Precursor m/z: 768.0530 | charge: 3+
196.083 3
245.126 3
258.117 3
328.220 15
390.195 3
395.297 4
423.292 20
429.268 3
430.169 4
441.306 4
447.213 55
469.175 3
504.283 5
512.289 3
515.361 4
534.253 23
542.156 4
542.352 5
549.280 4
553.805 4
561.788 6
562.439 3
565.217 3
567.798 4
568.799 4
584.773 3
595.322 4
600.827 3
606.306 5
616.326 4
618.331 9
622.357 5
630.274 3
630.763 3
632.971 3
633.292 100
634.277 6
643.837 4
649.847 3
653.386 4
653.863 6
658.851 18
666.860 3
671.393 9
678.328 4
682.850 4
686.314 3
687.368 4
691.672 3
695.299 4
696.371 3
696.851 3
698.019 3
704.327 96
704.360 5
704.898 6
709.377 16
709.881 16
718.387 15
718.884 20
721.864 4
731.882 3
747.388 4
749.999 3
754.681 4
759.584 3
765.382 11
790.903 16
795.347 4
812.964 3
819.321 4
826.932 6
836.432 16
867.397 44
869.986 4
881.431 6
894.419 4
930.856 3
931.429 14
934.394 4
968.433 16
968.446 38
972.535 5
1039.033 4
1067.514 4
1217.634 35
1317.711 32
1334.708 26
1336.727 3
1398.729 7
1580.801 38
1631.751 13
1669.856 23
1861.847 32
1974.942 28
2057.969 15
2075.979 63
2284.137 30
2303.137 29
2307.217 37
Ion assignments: 328.220 (b3); 390.195 (y4); 423.292 (b4-H2O); 429.268 (int LTLT); 430.169 (int WGAD); 441.306 (b4); 447.213 (y5); 534.253 (y10++); 542.352 (b5); 567.798 (b10++); 584.773 (y11++); 618.331 (b11++); 633.292 (y6); 653.386 (b6-H2O); 658.851 (b12-H2O++); 671.393 (b6); 686.314 (y7-H2O); 704.327 (y7); 709.377 (b13-H2O++); 709.881 (b13-NH3++); 718.387 (b13++); 718.884 (b13++ isotope); 790.903 (b14-H2O++); 826.932 (b15-NH3++); 867.397 (y8); 931.429 (y17++); 968.446 (y9); 1067.514 (y10); 1217.634 (b11-H2O); 1317.711 (b12-NH3); 1334.708 (b12); 1580.801 (b14-H2O); 1631.751 (y15); 1669.856 (b15); 1861.847 (y17); 1974.942 (y18); 2057.969 (y19-H2O); 2075.979 (y19)
Top candidate: ILTLTEGKDYTVTYAWGADGK (very strong)
Modifications: none | Calculated monoisotopic mass: 2301.1529 Da | Explained intensity: 71% | Bond coverage: 13 of 20 | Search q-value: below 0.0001 | Neutral mass: 2301.137 Da | Order taken from the database: G7-Y10, A18-K21

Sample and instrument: The peptides come from proteins digested with trypsin.